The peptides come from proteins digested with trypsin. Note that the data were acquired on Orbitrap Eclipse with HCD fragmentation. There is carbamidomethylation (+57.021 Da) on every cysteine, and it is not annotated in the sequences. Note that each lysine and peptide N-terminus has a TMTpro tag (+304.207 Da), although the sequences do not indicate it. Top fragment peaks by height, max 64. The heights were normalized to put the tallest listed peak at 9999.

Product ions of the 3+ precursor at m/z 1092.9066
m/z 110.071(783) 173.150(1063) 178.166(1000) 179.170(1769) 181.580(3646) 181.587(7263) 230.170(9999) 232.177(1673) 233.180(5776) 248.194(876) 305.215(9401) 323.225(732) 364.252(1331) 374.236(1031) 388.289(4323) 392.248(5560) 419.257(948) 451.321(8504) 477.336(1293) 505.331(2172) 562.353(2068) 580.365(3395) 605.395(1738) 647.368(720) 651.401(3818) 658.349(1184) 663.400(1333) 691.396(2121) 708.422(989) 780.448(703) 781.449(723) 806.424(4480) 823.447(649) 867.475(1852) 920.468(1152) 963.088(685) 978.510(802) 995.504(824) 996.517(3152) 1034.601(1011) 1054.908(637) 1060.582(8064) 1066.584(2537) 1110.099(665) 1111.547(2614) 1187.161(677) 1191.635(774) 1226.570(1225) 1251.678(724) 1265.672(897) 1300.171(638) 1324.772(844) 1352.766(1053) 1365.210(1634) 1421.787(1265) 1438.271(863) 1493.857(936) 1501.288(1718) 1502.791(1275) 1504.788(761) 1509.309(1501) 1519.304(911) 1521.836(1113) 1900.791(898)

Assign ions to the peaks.
- 451.32: y1 +K
- 580.37: y2 +E
- 651.40: y3 +A
- 780.45: y4 +E
- 867.48: y5 +S
- 996.52: y6 +E
- 1111.55: y7 +D
- 1226.57: y8 +D
- 392.25: b1 +S
- 505.33: b2 +L
- 562.35: b3 +G
- 691.40: b4 +E
- 806.42: b5 +D
- 920.47: b6 +N
- 1352.77: b7 +K
- 978.51: y6-18
- 1187.16: y13-98^2+
- 1421.79: b8-98
- 1034.60: b11-98^2+
- 364.25: a1
- 477.34: a2
- 663.40: a4
- 1324.77: a7
- 305.22: whole tag

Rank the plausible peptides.
SLGEDNKS(ph)VKDDESEAEK
Posterior probability: 0.99

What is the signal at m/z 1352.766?
mz=1352.766; ion=b7; description=the first 7 residues (SLGEDNK), charge 1+

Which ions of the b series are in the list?
b1, b2, b3, b4, b5, b6 and b7.